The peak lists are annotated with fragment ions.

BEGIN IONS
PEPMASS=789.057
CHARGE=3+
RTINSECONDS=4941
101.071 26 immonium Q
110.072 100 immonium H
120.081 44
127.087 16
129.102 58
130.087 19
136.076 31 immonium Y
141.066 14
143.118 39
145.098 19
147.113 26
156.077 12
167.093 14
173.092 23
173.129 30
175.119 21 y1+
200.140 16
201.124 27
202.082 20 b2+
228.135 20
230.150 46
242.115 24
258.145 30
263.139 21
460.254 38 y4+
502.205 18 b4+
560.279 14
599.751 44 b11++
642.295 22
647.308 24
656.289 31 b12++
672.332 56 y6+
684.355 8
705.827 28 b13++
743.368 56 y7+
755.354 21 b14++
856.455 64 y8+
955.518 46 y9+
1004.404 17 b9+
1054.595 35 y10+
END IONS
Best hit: (+57.02)-SGYHQSASEHGLVVIAPDTSPR - about even; or SGYH(+57.02)QSASEHGLVVIAPDTSPR - less likely
Precursor neutral mass: 2364.149 Da

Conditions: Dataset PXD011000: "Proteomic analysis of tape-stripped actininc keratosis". The biological source of the sample is Homo sapiens. Tape-stripped stratum corneum; RapiGest extraction with sonication and heating, TCEP reduction, iodoacetamide alkylation, trypsin digestion, Oasis HLB desalting; label-free LC-MS/MS on Q Exactive. The protease here was trypsin. Peptides were fragmented with HCD and the spectra were recorded on Q Exactive.